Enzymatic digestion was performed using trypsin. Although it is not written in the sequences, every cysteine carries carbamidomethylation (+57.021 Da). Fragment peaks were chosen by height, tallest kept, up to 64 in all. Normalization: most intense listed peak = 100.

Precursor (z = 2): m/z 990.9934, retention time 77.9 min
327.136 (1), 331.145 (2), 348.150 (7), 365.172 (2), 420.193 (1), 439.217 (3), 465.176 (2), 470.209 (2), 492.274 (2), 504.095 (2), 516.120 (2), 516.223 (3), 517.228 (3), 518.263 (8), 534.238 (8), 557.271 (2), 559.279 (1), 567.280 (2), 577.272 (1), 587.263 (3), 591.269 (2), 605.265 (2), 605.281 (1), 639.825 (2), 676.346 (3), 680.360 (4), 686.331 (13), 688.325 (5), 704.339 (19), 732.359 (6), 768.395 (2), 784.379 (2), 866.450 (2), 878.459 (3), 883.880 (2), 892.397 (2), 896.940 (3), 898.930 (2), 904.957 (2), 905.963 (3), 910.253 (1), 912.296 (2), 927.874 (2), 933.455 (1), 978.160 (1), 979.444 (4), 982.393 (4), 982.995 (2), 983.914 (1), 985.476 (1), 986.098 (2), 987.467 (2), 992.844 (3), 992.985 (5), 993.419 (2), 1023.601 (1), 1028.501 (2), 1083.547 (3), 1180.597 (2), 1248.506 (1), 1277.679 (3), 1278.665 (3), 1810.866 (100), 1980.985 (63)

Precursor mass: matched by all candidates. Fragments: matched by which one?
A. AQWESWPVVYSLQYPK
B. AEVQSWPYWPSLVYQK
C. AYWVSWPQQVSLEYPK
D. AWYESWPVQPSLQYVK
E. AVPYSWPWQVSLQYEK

Candidate E, AVPYSWPWQVSLQYEK.

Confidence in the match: almost certain
Peak assignments:
439.217	y3
518.263	b5
567.280	y4
676.346	a6
680.360	y5
686.331	b6-H2O
704.339	b6
732.359	y11^2+
866.450	y7
896.940	y14-H2O^2+
987.467	b8
1180.597	y9
1810.866	y14
1980.985	precursor